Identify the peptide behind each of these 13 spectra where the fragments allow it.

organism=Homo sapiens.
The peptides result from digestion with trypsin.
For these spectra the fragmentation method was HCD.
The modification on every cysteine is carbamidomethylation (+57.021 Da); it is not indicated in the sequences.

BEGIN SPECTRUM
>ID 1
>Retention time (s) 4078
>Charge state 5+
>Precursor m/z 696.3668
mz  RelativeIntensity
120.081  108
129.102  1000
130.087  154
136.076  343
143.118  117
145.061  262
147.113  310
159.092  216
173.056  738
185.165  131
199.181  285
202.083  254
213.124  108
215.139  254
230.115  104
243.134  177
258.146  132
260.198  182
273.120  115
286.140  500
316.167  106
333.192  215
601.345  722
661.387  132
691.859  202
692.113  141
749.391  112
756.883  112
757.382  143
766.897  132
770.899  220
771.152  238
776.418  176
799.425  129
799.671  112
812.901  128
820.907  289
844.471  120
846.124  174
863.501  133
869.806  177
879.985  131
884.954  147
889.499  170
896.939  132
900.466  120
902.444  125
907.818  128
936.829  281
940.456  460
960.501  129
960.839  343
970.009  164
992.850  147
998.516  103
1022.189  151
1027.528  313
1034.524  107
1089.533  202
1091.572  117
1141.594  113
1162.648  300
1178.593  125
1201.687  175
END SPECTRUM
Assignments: y(1) 147.11 | y(2) 260.20 | y(6) 661.39 | y(7) 776.42 | y(8) 889.50 | y(11) 1201.69 | y(11)²⁺ 601.35 | y(24)³⁺ 907.82 | y(25)³⁺ 936.83 | y(26)³⁺ 960.50 | y(27)³⁺ 998.52 | y(28)³⁺ 1027.53 | b(7) 757.38 | y(1)-H2O 129.10 | y(1)-NH3 130.09 | b(21)-H2O²⁺ 1178.59 | internal SNA 273.12 | immonium Y 136.08 | y(26)³⁺ isotope 960.84
Rank 1: [Acetyl]-ELISNASDALDKIRYESLTDPSKLDSGKELK, highly likely
Mods: acetylation on the N-terminus; Bond coverage: 11 of 30; Measured neutral mass: 3476.798 Da

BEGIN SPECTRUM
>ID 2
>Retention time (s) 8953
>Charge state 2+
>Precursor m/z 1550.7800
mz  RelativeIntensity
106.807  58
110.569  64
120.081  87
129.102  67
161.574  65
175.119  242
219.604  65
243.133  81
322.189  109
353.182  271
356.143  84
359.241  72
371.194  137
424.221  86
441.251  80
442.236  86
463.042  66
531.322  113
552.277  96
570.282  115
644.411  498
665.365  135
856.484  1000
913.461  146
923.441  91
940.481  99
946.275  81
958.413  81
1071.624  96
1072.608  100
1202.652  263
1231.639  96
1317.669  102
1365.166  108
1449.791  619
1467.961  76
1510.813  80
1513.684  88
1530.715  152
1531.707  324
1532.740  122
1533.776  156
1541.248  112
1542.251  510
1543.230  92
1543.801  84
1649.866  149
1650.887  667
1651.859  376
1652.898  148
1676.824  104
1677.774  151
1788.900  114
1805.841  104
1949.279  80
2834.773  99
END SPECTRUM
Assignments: y(1) 175.12 | y(3) 359.24 | y(5) 531.32 | y(6) 644.41 | y(8) 856.48 | y(10) 1071.62 | y(11) 1202.65 | y(12) 1317.67 | y(15) 1676.82 | y(24)²⁺ 1365.17 | b(2) 243.13 | b(3) 371.19 | b(4) 442.24 | b(5) 570.28 | b(8) 940.48 | b(14) 1651.86 | b(3)-H2O 353.18 | b(4)-H2O 424.22 | b(5)-H2O 552.28 | b(6)-H2O 665.37 | b(8)-NH3 923.44 | prec-H2O²⁺ 1541.25
Rank 1: ELQAQLQEQQVQVEMDMSKPDLTAALR via the M+1 peak, highly likely
Mods: none; Bond coverage: 15 of 26; Protein match: Desmin (DES, P17661); Location: 249-275; Measured neutral mass: 3099.545 Da (M+1 peak)

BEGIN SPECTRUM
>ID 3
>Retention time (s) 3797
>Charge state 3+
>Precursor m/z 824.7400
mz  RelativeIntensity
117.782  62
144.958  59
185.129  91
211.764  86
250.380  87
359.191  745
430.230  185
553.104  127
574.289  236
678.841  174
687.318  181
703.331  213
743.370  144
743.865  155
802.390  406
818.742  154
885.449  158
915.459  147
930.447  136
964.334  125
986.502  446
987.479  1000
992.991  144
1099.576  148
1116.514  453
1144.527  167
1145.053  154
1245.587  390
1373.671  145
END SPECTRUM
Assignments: y(3) 359.19 | y(4) 430.23 | y(6) 574.29 | y(7) 703.33 | y(9) 930.45 | y(10) 987.48 | y(11) 1116.51 | y(14)²⁺ 687.32 | y(15)²⁺ 743.87 | b(8) 802.39 | b(9) 915.46 | b(10) 986.50 | b(11) 1099.58 | b(14)²⁺ 678.84 | b(15)²⁺ 743.37 | b(18)²⁺ 885.45 | prec-H2O³⁺ 818.74 | internal LA 185.13
Rank 1: KLAGDMGELALEGAEGQVEGSAPDK, highly likely
Mods: none; Bond coverage: 11 of 24; Protein match: cAMP-dependent protein kinase inhibitor gamma (PKIG, Q9Y2B9); Location: 37-61; Measured neutral mass: 2471.198 Da

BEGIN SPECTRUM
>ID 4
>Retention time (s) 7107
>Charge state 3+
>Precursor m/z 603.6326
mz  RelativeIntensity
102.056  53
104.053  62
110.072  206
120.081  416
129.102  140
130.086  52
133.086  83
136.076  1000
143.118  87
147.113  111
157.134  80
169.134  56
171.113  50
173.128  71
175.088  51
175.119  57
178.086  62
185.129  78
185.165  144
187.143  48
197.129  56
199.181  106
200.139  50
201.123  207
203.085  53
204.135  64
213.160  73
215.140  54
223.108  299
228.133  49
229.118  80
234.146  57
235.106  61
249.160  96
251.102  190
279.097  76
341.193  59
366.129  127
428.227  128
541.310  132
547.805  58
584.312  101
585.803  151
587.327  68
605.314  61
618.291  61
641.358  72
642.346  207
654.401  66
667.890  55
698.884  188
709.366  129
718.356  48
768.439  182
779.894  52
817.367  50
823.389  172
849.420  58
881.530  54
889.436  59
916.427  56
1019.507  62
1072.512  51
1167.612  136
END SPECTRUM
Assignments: y(1) 147.11 | y(2) 204.14 | y(3) 341.19 | y(4) 428.23 | y(5) 541.31 | y(6) 654.40 | y(7) 768.44 | y(8) 881.53 | y(11) 1167.61 | y(11)²⁺ 584.31 | y(14)²⁺ 779.89 | b(2) 251.10 | y(1)-H2O 129.10 | y(1)-NH3 130.09 | b(15)-NH3²⁺ 823.39 | a(2) 223.11 | internal LS-CO 173.13 | internal NI-CO 200.14 | internal LS 201.12 | internal NI 228.13 | internal DL 229.12 | internal YD 279.10 | internal SYD 366.13 | immonium H 110.07 | immonium Y 136.08
Rank 1: YSYDLN[Deamidated]GNINLLSHGK, highly likely; else YSYDLNGN[Deamidated]INLLSHGK, less likely
Positional isomers that this scan does not fully resolve.
Mods: deamidation on N6; Bond coverage: 10 of 15; Protein match: Teneurin-1 (TENM1, Q9UKZ4); Location: 2172-2187; Measured neutral mass: 1807.876 Da

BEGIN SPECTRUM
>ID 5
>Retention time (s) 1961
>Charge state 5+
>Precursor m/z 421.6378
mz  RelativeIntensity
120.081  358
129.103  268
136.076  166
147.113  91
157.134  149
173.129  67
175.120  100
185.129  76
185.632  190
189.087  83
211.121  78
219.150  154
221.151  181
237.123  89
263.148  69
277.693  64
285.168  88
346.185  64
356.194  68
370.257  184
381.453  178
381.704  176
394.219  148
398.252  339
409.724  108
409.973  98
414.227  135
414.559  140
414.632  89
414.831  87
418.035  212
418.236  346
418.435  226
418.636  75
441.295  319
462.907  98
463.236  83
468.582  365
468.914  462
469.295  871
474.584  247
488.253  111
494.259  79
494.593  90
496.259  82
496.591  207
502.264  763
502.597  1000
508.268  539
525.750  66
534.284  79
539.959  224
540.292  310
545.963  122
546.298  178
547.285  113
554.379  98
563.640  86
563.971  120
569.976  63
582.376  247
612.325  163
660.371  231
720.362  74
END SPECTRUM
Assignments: y(1) 175.12 | y(4) 346.19 | y(7)²⁺ 394.22 | y(7)³⁺ 263.15 | y(12)³⁺ 474.58 | y(13)³⁺ 508.27 | y(14)³⁺ 545.96 | b(3) 285.17 | b(4) 398.25 | b(6) 582.38 | b(2)-NH3 211.12 | a(4) 370.26 | a(6) 554.38 | prec-H2O⁵⁺ 418.04 | prec-NH3⁵⁺ 418.24 | immonium Y 136.08 | prec-NH3⁵⁺ isotope 418.44 | prec-NH3⁵⁺ 2nd isotope 418.64 | y(14)³⁺ isotope 546.30
Rank 1: ARGLALTYSLRDRERGGGR, highly likely
Mods: none; Bond coverage: 8 of 18; Protein match: Villin-like protein (VILL, O15195); Location: 186-204; Measured neutral mass: 2103.153 Da

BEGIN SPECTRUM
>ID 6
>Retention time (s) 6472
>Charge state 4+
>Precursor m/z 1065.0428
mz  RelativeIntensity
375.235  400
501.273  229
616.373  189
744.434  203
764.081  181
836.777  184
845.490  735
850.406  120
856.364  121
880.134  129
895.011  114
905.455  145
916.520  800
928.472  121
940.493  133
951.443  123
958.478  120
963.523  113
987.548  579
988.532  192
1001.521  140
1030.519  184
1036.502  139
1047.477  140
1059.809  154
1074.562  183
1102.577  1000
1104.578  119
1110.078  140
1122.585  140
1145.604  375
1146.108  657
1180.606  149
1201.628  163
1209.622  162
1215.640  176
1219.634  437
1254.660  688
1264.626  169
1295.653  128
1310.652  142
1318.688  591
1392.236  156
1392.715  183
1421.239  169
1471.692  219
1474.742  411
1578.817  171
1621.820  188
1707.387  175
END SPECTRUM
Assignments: y(3) 375.24 | y(5) 616.37 | y(6) 744.43 | y(7) 845.49 | y(8) 916.52 | y(9) 987.55 | y(10) 1102.58 | y(14) 1474.74 | y(15) 1621.82 | b(19)²⁺ 1074.56 | b(20)²⁺ 1110.08 | b(21)²⁺ 1145.60 | b(21)³⁺ 764.08 | b(23)²⁺ 1254.66 | b(23)³⁺ 836.78 | b(24)²⁺ 1318.69 | b(25)²⁺ 1392.24 | b(25)³⁺ 928.47 | b(21)²⁺ isotope 1146.11
Rank 1: AMKQVAGTMKLELAQYREVAAFAQFGSDLDAATQQLLSR, highly likely
Mods: none; Bond coverage: 13 of 38; Protein match: ATP synthase F(1) complex subunit alpha, mitochondrial (ATP5F1A, P25705); Location: 425-463; Measured neutral mass: 4256.142 Da

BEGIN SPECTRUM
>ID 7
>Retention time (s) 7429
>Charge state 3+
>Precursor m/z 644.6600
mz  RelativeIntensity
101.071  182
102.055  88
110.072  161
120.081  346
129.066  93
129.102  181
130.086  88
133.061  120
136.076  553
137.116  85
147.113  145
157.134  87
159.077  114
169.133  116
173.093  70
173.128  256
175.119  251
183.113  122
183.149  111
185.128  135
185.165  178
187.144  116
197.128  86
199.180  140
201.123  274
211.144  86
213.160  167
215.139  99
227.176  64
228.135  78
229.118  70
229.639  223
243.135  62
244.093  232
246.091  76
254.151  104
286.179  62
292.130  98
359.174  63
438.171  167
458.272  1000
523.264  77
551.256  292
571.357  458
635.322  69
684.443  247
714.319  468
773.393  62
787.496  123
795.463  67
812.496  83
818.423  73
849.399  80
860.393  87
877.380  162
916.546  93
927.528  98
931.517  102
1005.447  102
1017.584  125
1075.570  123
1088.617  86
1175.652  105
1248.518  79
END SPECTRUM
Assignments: y(1) 175.12 | y(4) 458.27 | y(4)²⁺ 229.64 | y(5) 571.36 | y(5)²⁺ 286.18 | y(6) 684.44 | y(7) 812.50 | y(8) 927.53 | b(3) 438.17 | b(4) 551.26 | b(5) 714.32 | b(6) 877.38 | b(7) 1005.45 | b(9) 1248.52 | y(7)-NH3 795.46 | a(4) 523.26 | internal PV-CO 169.13 | internal LP-CO 183.15 | internal PV 197.13 | internal LL-CO 199.18 | internal LP 211.14 | internal LL 227.18 | internal QD 244.09 | internal YQ 292.13 | immonium Q 101.07 | immonium E 102.06 | immonium H 110.07 | immonium Y 136.08
Rank 1: [Carbamyl]-EQHLYYQDQLLPVSR, almost certain
Mods: carbamylation on the N-terminus; Bond coverage: 10 of 14; Measured neutral mass: 1930.958 Da

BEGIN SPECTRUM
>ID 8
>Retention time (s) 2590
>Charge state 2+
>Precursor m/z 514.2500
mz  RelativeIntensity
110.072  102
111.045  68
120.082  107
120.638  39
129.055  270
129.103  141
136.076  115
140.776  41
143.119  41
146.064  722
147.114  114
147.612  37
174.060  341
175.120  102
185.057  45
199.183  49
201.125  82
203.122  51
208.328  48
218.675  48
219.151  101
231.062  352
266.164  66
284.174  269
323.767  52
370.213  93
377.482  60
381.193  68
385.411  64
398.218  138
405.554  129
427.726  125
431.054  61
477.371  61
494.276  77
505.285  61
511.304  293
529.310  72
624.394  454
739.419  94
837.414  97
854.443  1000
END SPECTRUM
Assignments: y(1) 147.11 | y(2) 284.17 | y(3) 398.22 | y(4) 511.30 | y(5) 624.39 | y(6) 739.42 | y(6)²⁺ 370.21 | y(1)-H2O 129.10 | y(2)-H2O 266.16 | y(3)-NH3 381.19 | y(4)-NH3 494.28 | immonium H 110.07
Rank 1: [Carbamyl]-MNDILNHK, highly likely
Mods: carbamylation on the N-terminus; Bond coverage: 6 of 7; Protein match: Bleomycin hydrolase (BLMH, Q13867); Location: 177-184; Measured neutral mass: 1026.485 Da

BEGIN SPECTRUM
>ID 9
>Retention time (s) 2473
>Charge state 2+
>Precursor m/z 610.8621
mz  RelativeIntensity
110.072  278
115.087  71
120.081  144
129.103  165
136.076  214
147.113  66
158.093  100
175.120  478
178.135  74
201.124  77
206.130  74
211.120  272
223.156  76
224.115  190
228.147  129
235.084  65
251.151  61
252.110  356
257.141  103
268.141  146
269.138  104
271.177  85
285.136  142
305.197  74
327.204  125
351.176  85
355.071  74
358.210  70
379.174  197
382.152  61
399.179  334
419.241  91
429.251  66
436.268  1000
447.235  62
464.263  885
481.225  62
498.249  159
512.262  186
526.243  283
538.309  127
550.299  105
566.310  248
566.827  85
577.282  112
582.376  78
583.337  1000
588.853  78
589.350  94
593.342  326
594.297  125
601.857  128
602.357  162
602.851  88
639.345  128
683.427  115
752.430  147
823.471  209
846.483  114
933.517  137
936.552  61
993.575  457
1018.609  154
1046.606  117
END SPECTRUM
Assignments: y(1) 175.12 | y(5) 639.35 | y(6) 752.43 | y(7) 823.47 | y(8) 936.55 | y(9) 993.58 | b(2) 228.15 | b(6) 582.38 | b(7) 683.43 | b(8) 846.48 | b(9) 933.52 | b(10) 1046.61 | y(1)-NH3 158.09 | y(2)-NH3 271.18 | y(3)-NH3 358.21 | y(10)-NH3²⁺ 566.83 | b(2)-NH3 211.12 | b(3)-NH3 268.14 | a(10) 1018.61 | prec-H2O²⁺ 601.86 | prec-NH3²⁺ 602.36 | immonium Y 136.08
Rank 1: ARGLALTYSLR, almost certain
Mods: none; Bond coverage: 9 of 10; Protein match: Villin-like protein (VILL, O15195); Location: 186-196; Measured neutral mass: 1219.710 Da

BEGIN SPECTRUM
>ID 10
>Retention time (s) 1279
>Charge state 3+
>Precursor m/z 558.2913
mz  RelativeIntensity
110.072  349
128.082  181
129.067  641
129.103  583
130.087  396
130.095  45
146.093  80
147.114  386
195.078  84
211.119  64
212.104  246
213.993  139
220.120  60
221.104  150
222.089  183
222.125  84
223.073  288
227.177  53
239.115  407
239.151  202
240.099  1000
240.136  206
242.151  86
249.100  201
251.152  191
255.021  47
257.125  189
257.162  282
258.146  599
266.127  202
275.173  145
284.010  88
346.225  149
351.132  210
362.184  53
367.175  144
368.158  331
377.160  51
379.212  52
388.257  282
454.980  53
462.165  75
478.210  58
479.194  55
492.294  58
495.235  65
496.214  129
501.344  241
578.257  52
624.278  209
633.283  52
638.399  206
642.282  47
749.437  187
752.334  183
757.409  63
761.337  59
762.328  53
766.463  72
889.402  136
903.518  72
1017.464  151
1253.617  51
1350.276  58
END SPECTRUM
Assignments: y(1) 147.11 | y(2) 275.17 | y(3) 388.26 | y(4) 501.34 | y(5) 638.40 | y(6) 766.46 | y(7) 903.52 | b(2) 257.13 | b(5) 642.28 | y(1)-H2O 129.10 | y(1)-NH3 130.09 | y(2)-H2O 257.16 | y(2)-NH3 258.15 | y(6)-NH3 749.44 | b(2)-H2O 239.12 | b(2)-NH3 240.10 | b(3)-H2O 367.18 | b(3)-NH3 368.16 | b(4)-H2O 495.24 | b(4)-NH3 496.21 | b(5)-H2O 624.28 | b(6)-H2O 752.33 | b(7)-H2O 889.40 | b(8)-H2O 1017.46 | b(9)-NH3²⁺ 578.26 | internal LL 227.18 | internal LQ 242.15 | internal HL 251.15 | internal QH 266.13 | internal QHL 379.21 | internal QHLL 492.29 | immonium H 110.07
Rank 1: QQQQQ[Deamidated]QHQHLLQK, more likely than not; else QQQQQQ[Deamidated]HQHLLQK, less likely; else QQQQ[Deamidated]QQHQHLLQK, less likely
Positional isomers that this scan does not fully resolve.
Protein match: Tumor protein 63 (TP63, Q9H3D4); Location: 437-449; Measured neutral mass: 1671.852 Da

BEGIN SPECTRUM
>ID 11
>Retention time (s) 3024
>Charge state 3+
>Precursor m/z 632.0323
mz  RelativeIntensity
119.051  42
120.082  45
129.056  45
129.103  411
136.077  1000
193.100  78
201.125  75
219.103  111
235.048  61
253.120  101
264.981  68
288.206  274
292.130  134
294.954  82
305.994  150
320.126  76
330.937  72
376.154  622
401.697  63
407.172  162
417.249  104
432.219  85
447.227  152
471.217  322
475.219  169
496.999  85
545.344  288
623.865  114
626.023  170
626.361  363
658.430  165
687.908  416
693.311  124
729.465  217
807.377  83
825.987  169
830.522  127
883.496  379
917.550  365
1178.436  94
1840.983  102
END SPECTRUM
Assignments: y(2) 288.21 | y(3) 417.25 | y(4) 545.34 | y(5) 658.43 | y(6) 729.47 | y(7) 830.52 | y(8) 917.55 | y(11)²⁺ 623.87 | y(12)²⁺ 687.91 | y(14)²⁺ 825.99 | y(15)²⁺ 883.50 | prec-H2O³⁺ 626.02 | prec-NH3³⁺ 626.36 | internal IS 201.13 | immonium Y 136.08
Rank 1: KDYLKTDISTALKEIR, almost certain
Mods: none; Bond coverage: 11 of 15; Protein match: Neurofilament medium polypeptide (NEFM, P07197); Location: 259-274; Measured neutral mass: 1893.075 Da

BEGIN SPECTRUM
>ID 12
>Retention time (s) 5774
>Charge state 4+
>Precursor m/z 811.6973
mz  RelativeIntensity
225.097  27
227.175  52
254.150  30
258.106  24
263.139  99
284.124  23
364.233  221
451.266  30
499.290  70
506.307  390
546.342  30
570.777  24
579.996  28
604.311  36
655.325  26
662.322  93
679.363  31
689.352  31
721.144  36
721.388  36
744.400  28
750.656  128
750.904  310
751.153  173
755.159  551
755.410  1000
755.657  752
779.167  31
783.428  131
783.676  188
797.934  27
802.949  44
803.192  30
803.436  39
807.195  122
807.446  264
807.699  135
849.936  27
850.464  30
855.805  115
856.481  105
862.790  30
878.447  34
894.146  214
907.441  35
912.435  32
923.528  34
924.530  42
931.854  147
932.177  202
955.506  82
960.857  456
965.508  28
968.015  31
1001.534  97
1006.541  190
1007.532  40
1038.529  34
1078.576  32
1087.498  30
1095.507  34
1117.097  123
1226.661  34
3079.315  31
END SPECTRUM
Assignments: y(9)²⁺ 506.31 | y(16)³⁺ 580.00 | y(23)³⁺ 855.81 | y(24)³⁺ 894.15 | y(25)³⁺ 931.85 | y(26)³⁺ 960.86 | y(27)³⁺ 1006.54 | y(27)⁴⁺ 755.16 | y(28)⁴⁺ 783.43 | b(2) 227.18 | b(3) 364.23 | b(4) 451.27 | b(7) 807.45 | b(20)²⁺ 1117.10 | b(5)-H2O 546.34 | prec-H2O⁴⁺ 807.20 | y(27)⁴⁺ isotope 755.41 | y(27)⁴⁺ 2nd isotope 755.66 | y(28)⁴⁺ isotope 783.68
Rank 1: LLHSLDQAKEELERLAASLDGARTPLLQR, highly likely
Mods: none; Bond coverage: 9 of 28; Protein match: Laminin subunit alpha-5 (LAMA5, O15230); Location: 2443-2471; Measured neutral mass: 3242.760 Da

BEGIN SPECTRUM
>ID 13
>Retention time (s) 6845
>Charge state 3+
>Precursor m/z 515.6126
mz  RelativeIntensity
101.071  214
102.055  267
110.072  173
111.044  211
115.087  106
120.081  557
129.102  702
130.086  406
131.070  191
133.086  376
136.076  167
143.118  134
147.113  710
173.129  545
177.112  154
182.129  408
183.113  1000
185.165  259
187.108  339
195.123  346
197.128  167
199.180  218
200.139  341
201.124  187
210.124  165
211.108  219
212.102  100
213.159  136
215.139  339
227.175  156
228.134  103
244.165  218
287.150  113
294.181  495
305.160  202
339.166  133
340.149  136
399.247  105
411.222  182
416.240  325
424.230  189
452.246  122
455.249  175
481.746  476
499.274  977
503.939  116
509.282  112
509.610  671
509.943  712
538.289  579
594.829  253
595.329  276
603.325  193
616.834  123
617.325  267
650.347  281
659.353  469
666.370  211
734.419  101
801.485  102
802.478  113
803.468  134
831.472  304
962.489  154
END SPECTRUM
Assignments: y(1) 147.11 | y(2) 294.18 | y(6)²⁺ 424.23 | y(7) 962.49 | y(7)²⁺ 481.75 | y(8)²⁺ 538.29 | y(9)²⁺ 594.83 | y(10)²⁺ 659.35 | b(2) 228.13 | y(1)-H2O 129.10 | y(1)-NH3 130.09 | y(10)-H2O²⁺ 650.35 | b(2)-H2O 210.12 | b(2)-NH3 211.11 | b(3)-H2O 339.17 | b(3)-NH3 340.15 | b(4)-H2O 452.25 | b(10)-H2O²⁺ 617.33 | a(1) 101.07 | a(2) 200.14 | prec-H2O³⁺ 509.61 | prec-NH3³⁺ 509.94 | internal IL-CO 199.18 | internal IL 227.18 | immonium E 102.06 | immonium H 110.07 | immonium F 120.08 | immonium Y 136.08 | y(9)²⁺ isotope 595.33
Rank 1: QVEILN[Deamidated]RYPHFK, almost certain
Mods: deamidation on N6; Bond coverage: 7 of 11; Protein match: Epoxide hydrolase 1 (EPHX1, P07099); Location: 106-117; Measured neutral mass: 1543.816 Da